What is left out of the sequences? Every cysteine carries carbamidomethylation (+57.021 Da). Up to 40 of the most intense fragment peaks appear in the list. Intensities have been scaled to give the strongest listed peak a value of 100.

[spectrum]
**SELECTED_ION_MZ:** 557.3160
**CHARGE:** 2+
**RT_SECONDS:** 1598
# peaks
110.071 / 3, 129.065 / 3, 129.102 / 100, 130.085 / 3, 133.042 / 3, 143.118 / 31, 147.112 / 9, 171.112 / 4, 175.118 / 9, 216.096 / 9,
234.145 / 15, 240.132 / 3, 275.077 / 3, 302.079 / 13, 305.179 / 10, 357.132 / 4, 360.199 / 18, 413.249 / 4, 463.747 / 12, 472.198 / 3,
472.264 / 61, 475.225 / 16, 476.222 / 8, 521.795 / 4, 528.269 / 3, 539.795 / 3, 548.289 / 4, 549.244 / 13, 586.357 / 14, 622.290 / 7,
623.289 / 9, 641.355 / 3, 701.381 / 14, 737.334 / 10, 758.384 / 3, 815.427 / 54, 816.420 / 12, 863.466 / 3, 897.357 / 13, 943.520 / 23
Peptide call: AVKNDLPAASK
Probability: 99%
Next best: nothing close
Mods: none | Calculated monoisotopic mass: 1112.6190 Da | Cleavages seen: 9 of 10 | Source protein: Triosephosphate isomerase (tpiA, A0A3S6QSM0) | Protein positions: 25-35 | Protein's organism: Liquorilactobacillus hordei | Order taken from the database: P7-A8
Assignments:
* 129.102 = y1-H2O+
* 472.264 = y9++
* 815.427 = y8+
* 143.118 = a2+
* 943.520 = y9+
* 234.145 = y2+
* 586.357 = y6+
* 701.381 = y7+
* 463.747 = y9-NH3++
* 305.179 = y3+
* 147.112 = y1+
* 171.112 = b2+
* 413.249 = b4+
* 521.795 = y10++
* 528.269 = b5+
* 240.132 = PAA internal
* 641.355 = b6+
* 863.466 = b9-NH3+
* 130.085 = y1-NH3+

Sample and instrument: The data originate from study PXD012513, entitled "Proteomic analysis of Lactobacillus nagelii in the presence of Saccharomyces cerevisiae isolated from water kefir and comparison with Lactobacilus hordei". Label-free proteomics of water kefir lactic acid bacteria (Lactobacillus nagelii and Lactobacillus hordei) grown alone or in co-culture with Saccharomyces cerevisiae, to predict metabolic exchange between bacteria and yeast. Cultures were grown in water kefir medium for 10 h in triplicate; this dataset holds a single-culture L. hordei run. Experimental condition: organism: Liquorilactobacillus hordei; strain: TMW 1.1822; material: whole culture cells; treatment: none (single culture); time: 10 hour; medium: water kefir medium. The digestion used trypsin. Instrument: Q Exactive HF; fragmentation: HCD.